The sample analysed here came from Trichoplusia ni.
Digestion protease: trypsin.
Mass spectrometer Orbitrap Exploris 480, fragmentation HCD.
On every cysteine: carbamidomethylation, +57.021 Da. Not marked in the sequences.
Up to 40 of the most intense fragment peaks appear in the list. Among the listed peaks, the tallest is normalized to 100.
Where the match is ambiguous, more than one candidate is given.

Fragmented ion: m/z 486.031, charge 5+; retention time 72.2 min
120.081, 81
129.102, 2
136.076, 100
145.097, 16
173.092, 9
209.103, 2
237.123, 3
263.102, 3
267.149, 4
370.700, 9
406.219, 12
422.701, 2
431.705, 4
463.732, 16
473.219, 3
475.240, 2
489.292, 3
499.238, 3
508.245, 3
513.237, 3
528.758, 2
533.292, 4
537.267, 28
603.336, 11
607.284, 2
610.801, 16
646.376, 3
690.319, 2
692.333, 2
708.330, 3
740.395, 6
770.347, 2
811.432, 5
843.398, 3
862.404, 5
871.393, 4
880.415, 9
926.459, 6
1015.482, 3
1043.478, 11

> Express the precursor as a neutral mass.
From (m/z − 1.00728) × 5 we get 2425.119 Da.

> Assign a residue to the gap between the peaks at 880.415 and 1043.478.
gap=163.063; residue=tyrosine (Y); residue mass=163.063

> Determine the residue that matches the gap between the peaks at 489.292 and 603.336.
The observed gap, 114.044, agrees with the residue mass of asparagine (N), 114.043.

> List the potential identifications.
TATYERGTYYFFDAHNWRK, 99%

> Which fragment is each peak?
ion	m/z
Imm-F	120.081
y1-H2O	129.102
Imm-Y	136.076
a2	145.097
b2	173.092
int AH	209.103
int FD	263.102
y5++	370.700
y6++	406.219
b8-H2O++	431.705
y7++	463.732
y3	489.292
b9-H2O++	513.237
y8-NH3++	528.758
y8++	537.267
y4	603.336
precursor++++	607.284
y9++	610.801
y10++	692.333
y5	740.395
y6	811.432
b8-H2O	862.404
b8	880.415
y7	926.459
a9	1015.482
b9	1043.478

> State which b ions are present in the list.
b2, b8 and b9.

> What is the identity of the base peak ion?
m/z 136.076 is due to Imm-Y, that is, the immonium ion of tyrosine.

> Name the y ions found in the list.
y3, y4, y5, y6, y7, y8, y9 and y10.